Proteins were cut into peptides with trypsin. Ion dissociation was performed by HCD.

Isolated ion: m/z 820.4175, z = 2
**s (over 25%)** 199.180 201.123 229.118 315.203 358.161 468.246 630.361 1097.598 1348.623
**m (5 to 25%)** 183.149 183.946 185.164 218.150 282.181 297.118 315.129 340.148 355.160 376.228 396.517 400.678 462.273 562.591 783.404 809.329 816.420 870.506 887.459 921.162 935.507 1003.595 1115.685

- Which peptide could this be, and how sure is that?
  DIEANPLAADPAFPAK - 99%

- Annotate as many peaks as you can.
  201.123 is a2+; 218.150 is y2+; 229.118 is b2+; 282.181 is internal-PLA; 297.118 is internal-EAN-H2O; 315.129 is internal-EAN; 315.203 is y3+; 340.148 is b3-H2O+; 355.160 is internal-AADP; 358.161 is b3+; 462.273 is y4+; 468.246 is internal-PLAAD; 630.361 is y6+; 816.420 is y8+; 887.459 is y9+; 1097.598 is y11+